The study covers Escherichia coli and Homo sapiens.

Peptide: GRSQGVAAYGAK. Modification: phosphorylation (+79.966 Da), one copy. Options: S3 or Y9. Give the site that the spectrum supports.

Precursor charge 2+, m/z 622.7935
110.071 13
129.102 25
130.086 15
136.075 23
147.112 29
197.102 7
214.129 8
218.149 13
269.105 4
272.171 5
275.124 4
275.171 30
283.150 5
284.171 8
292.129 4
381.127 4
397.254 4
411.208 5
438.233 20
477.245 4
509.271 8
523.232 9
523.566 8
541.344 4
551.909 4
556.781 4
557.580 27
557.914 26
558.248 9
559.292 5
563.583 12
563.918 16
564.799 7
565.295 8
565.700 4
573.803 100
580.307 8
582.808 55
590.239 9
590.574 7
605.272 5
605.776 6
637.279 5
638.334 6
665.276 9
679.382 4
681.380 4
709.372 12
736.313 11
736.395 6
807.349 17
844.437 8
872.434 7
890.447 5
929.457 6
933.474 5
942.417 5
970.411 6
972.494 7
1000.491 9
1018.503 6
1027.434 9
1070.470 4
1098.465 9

The signal assigned to y4 at 438.233, b7 at 736.313 and b8 at 807.349 is compatible with S3 and not with Y9. Modified at S3: GRS(+79.97)QGVAAYGAK.

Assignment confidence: near certain, 99%
Annotation: {"573.803": "prec-H3PO4 2+", "275.171": "y3", "147.112": "y1", "129.102": "y1-H2O", "136.075": "Y immonium", "438.233": "y4", "807.349": "b8", "130.086": "y1-NH3", "218.149": "y2", "709.372": "b8-H3PO4", "736.313": "b7", "1027.434": "b10", "665.276": "b6", "1000.491": "b11-H3PO4", "1098.465": "b11", "214.129": "b2", "580.307": "y6", "509.271": "y5", "872.434": "b9-H3PO4", "197.102": "b2-NH3", "736.395": "y8", "970.411": "b9", "638.334": "b7-H3PO4", "929.457": "b10-H3PO4", "283.150": "b3-H3PO4", "933.474": "y10-H3PO4", "637.279": "a6", "942.417": "a9", "411.208": "b4-H3PO4", "679.382": "y7", "381.127": "b3", "1070.470": "a11", "292.129": "internal-AYG"}